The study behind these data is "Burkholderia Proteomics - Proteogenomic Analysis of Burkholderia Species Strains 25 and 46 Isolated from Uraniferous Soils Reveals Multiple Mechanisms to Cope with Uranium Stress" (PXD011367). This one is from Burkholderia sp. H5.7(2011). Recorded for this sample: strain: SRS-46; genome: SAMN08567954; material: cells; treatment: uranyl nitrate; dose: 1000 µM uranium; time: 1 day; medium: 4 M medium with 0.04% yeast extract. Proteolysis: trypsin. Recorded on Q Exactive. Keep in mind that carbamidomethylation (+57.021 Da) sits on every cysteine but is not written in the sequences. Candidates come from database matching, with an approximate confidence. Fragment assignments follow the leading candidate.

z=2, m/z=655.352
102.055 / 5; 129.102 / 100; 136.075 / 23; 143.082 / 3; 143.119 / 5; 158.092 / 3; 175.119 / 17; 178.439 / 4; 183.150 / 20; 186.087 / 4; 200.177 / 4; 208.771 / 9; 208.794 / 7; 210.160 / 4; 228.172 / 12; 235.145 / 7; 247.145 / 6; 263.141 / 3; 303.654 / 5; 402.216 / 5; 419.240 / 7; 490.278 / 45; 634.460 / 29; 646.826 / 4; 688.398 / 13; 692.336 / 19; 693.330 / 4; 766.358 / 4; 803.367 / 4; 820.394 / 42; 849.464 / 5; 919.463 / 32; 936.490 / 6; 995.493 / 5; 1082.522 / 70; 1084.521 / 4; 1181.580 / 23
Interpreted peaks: 136.075 is imm. Y, 158.092 is y1-NH3, 175.119 is y1, 200.177 is a2, 210.160 is b2-H2O, 228.172 is b2, 235.145 is int(VY-CO), 263.141 is int(VY), 402.216 is y3-NH3, 419.240 is y3, 490.278 is y4, 692.336 is y6, 803.367 is y7-NH3, 820.394 is y7, 919.463 is y8, 1082.522 is y9
Likeliest peptide: KVYVQSDAPFR (confidence 99%)
Calculated monoisotopic mass: 1308.6826 Da; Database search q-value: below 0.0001; Measured neutral mass: 1308.689 Da